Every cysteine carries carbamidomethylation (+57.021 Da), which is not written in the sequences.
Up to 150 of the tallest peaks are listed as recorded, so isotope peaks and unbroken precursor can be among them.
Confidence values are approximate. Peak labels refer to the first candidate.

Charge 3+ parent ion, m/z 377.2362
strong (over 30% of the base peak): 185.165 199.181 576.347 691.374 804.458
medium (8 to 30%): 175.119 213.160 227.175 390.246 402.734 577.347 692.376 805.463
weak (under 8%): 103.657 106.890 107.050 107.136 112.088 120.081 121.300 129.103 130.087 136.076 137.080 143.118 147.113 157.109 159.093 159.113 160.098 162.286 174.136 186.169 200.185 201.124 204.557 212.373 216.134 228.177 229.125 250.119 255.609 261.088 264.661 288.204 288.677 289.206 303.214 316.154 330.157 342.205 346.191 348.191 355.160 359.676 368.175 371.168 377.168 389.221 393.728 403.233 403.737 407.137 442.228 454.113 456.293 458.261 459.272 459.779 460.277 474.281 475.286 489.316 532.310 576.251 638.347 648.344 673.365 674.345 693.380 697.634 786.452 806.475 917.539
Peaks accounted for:
y_1 +R 175.119
y_2 +K 303.214
y_3 +S 390.246
y_4 +V 489.316
y_5 +S 576.347
y_5++ 288.677
y_6 +D 691.374
y_6++ 346.191
y_7 +I 804.458
y_7++ 402.734
y_8 +I 917.539
y_8++ 459.272
b_2 +VI 213.160
y_1-H2O 157.109
y_6-H2O 673.365
y_6-NH3 674.345
y_7-H2O 786.452
y_7-H2O++ 393.728
a_2 185.165
int(II-CO) 199.181
int(SK) 216.134
int(II) 227.175
int(IID) 342.205
R-NH3 immonium 112.088
a_2 iso1 186.169
int(II-CO) iso1 200.185
int(II) iso1 228.177
y_7++ iso1 403.233
y_7++ iso2 403.737
y_5 iso1 577.347
y_6 iso1 692.376
y_6 iso2 693.380
y_7 iso1 805.463
Peptide: VIIIDSVSKR
Certainty: 99%
Runners-up: none
Mods: none
Calculated monoisotopic mass: 1128.6867 Da
Bond coverage: 8 of 9
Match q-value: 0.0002
Neutral mass: 1128.687 Da
Residues whose order the peaks leave open: V1-I2

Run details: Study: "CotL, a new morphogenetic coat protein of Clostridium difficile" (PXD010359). The sample derives from Clostridioides difficile 630. Recorded for this sample: strain: 630; material: spores; extract: total spore proteins, urea 8 M. Cleavage enzyme: trypsin. Measured on Q Exactive HF (HCD).